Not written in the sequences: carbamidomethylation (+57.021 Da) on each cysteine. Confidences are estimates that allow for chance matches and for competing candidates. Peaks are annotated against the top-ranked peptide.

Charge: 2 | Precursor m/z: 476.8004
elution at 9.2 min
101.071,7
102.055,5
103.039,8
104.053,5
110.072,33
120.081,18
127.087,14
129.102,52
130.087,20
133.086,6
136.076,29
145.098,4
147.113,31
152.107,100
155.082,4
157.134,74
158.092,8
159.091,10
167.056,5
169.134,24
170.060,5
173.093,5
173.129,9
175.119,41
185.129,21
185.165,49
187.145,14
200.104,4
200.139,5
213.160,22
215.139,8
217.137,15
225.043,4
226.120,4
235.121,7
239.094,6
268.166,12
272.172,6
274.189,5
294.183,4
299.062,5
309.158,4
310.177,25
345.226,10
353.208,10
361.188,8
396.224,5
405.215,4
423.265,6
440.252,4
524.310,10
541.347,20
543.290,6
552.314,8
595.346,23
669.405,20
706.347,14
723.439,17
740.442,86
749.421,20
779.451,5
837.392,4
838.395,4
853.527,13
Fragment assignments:
y1 +R	175.119
y2 +V	274.189
y3 +A	345.226
y4 +K(cr)	541.347
y5 +Q	669.405
y6 +A	740.442
y7 +L	853.527
b2 +VL	213.160
y1-NH3	158.092
a2	185.165
internal-AQK(cr)	396.224
Q immonium	101.071
Peptide: VLAQK(cr)AVR
Reliability: 99%
Also possible: n/a
Modified residues: crotonylation on K5
Theoretical neutral mass: 951.5866 Da
Error: -0.3 ppm

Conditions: Organism: Escherichia coli. Whole-cell protein digested with trypsin; crotonyl-lysine peptides enriched with anti-crotonyl resin; nanoLC on a 15 cm C18 column with a 40 min gradient; NSI Q Exactive Plus MS/MS. Sample conditions: material: whole-cell protein; genotype: wild type; extract: crotonyl-lysine peptide enrichment. The sample was digested using trypsin. These are HCD spectra.